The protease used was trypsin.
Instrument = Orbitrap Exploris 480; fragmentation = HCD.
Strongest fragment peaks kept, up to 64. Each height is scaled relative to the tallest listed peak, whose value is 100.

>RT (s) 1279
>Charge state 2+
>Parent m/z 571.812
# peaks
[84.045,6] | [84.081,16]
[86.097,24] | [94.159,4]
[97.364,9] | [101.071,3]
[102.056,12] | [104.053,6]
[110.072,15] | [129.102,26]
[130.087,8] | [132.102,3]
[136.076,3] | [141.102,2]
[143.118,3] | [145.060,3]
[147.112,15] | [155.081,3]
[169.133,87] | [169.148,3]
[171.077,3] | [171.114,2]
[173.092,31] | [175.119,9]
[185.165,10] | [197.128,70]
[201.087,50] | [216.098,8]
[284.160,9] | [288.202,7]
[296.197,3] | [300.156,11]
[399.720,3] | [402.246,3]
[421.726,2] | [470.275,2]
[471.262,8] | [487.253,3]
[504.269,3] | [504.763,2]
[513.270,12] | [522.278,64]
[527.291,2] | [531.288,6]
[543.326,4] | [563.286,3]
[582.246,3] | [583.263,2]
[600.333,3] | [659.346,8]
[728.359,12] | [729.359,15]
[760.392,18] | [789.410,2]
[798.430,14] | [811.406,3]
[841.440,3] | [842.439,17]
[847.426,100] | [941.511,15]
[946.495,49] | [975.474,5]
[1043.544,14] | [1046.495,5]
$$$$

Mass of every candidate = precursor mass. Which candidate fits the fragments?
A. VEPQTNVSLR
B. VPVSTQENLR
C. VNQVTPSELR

VPVSTQENLR, listed as B.

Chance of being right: 99%
Fragment ions: immonium E-H2O 84.045, immonium L/I 86.097, immonium Q 101.071, immonium E 102.056, a2 169.133, y1 175.119, b2 197.128, internal-PVS 284.160, y2 288.202, b3 296.197, y3 402.246, internal-PVSTQ 513.270, y9++ 522.278, y4 531.288, y5 659.346, y6 760.392, y7 847.426, y8 946.495, y9 1043.544
Further peaks fit a co-eluting peptide: SGAEPTLGPDAK, 2+, precursor 571.79. Ions: b2 145.060, y1 147.112, b3 216.098, y5 487.253, y6 600.333, y8 798.430